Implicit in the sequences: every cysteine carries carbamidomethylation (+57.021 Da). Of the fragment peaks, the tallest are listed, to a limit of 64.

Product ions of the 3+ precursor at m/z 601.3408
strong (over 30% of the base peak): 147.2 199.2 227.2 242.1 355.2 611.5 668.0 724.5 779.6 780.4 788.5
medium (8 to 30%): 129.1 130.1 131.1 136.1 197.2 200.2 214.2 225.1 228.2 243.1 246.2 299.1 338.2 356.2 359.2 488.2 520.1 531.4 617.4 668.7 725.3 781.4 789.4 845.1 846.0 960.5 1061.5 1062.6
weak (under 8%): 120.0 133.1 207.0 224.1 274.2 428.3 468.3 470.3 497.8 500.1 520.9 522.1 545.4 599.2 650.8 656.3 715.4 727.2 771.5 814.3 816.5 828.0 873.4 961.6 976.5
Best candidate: ILQLLCTSQKEEIVK
Estimated probability: 0.99
Runners-up: nothing close
PTMs: only the fixed ones; Calculated monoisotopic mass: 1801.0019 Da; Precursor mass error: -0.7 ppm; Cleavages seen: 13 of 14; Neutral mass: 1801.001 Da; Order not shown by the fragments: Q9-K10
Matched peaks: y1-H2O (129.1) | y1 (147.2) | a2 (199.2) | b2 (227.2) | y2 (246.2) | b3-NH3 (338.2) | b3 (355.2) | b3 isotope (356.2) | y3 (359.2) | y7-H2O 2+ (428.3) | b4 (468.3) | y4-H2O (470.3) | y4 (488.2) | y9 2+ (531.4) | y10 2+ (611.5) | y5 (617.4) | y11 2+ (668.0) | y12-H2O 2+ (715.4) | y12 2+ (724.5) | y13 2+ (788.5) | y14 2+ (845.1) | y7 (873.4) | y8 (960.5) | y8 isotope (961.6) | y9 (1061.5) | y9 isotope (1062.6)

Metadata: organism=Plasmodium berghei anka. Sample conditions: strain: ANKA. MS2 resolution: low (0.5 m/z tolerance).